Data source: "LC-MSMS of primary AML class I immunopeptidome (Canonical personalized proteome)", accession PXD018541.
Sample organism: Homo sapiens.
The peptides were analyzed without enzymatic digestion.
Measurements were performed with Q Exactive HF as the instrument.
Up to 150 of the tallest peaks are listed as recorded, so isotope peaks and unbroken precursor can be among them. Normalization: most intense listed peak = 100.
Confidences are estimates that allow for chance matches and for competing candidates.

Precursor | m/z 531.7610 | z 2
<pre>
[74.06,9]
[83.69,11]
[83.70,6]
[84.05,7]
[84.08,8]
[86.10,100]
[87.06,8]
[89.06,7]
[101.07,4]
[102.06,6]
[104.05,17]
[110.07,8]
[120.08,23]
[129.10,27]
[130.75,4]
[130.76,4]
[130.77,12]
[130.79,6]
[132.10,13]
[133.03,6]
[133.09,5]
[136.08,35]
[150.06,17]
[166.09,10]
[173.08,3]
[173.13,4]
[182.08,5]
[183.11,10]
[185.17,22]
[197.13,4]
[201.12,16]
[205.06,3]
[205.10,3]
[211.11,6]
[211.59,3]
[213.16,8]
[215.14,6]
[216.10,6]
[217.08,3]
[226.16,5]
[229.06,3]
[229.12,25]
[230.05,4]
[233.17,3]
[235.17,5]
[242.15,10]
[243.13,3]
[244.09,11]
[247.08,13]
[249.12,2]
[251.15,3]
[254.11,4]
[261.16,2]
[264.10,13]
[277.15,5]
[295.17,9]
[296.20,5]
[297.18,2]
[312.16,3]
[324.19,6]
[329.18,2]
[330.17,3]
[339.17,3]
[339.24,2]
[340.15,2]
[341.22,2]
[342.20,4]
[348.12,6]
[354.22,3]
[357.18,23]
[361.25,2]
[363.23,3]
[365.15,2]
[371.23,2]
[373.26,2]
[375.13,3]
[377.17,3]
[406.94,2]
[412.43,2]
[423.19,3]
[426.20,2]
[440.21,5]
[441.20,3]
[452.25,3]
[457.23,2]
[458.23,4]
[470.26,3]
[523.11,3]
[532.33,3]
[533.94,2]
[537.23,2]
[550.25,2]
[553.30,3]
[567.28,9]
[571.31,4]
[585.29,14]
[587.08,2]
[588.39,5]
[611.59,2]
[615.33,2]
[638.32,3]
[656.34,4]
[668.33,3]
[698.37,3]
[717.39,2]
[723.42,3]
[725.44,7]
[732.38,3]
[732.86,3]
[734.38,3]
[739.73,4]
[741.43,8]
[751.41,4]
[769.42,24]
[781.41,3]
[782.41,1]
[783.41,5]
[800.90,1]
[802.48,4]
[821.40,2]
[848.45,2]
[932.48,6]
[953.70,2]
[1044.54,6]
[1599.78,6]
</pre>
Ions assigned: 150.06 [y1 +M], 264.10 [y2 +N], 365.15 [y3 +T], 229.12 [b2 +EV], 342.20 [b3 +I], 470.26 [b4 +Q], 585.29 [b5 +D], 698.37 [b6 +L], 247.08 [y2-NH3], 348.12 [y3-NH3], 211.11 [b2-H2O], 324.19 [b3-H2O], 452.25 [b4-H2O], 567.28 [b5-H2O], 781.41 [b7-H2O], 102.06 [a1], 201.12 [a2], 312.16 [internal DLT-H2O], 329.18 [internal LTN], 330.17 [internal DLT], 341.22 [internal VIQ], 357.18 [internal IQD], 458.23 [internal QDLT], 74.06 [immonium T], 84.05 [immonium E-H2O], 86.10 [immonium L/I], 87.06 [immonium N], 101.07 [immonium Q], 104.05 [immonium M], 782.41 [b7-H2O M+1]
Sequence: EVIQDLTNM
ID confidence: secure
Alternative assignments: none close
Modifications: none
Precursor mass error: +1.1 ppm
Protein match: Protein argonaute-4 (AGO4, Q9HCK5)
Precursor neutral mass: 1061.507 Da
Order taken from the database: E1-V2